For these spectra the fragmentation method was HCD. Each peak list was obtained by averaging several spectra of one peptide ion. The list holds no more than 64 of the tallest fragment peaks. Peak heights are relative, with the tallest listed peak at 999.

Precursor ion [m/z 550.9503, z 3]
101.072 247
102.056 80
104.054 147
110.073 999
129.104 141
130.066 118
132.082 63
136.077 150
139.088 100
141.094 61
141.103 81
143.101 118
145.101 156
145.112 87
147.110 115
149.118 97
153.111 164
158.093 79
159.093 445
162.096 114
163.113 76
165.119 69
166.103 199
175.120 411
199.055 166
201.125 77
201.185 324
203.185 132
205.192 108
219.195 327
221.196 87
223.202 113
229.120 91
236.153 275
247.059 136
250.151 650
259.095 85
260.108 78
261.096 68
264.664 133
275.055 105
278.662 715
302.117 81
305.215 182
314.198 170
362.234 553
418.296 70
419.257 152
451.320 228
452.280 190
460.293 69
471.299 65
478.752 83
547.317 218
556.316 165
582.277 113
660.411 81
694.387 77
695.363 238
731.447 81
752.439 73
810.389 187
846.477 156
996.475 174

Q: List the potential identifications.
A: [+304.2054]-GHGVWDLMFER (prob. 0.99)

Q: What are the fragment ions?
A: [(102.056, "E immonium"), (104.054, "M immonium"), (110.073, "H immonium"), (158.093, "y(1)-NH3"), (159.093, "W immonium"), (175.120, "y(1)"), (201.125, "internal DL-CO"), (229.120, "internal DL"), (250.151, "b(2)++"), (278.662, "b(3)++"), (302.117, "internal WD"), (305.215, "cleaved tag"), (362.234, "b(1)"), (471.299, "a(2)"), (478.752, "b(6)++"), (556.316, "b(3)"), (582.277, "y(4)"), (695.363, "y(5)"), (810.389, "y(6)"), (996.475, "y(7)")]

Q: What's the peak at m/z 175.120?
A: m/z 175.120 corresponds to y(1), i.e. the last residue (R), charge 1+.

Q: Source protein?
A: tRNA (guanine-N(7)-)-methyltransferase (trmB, P0A8I5), residues 227 to 237.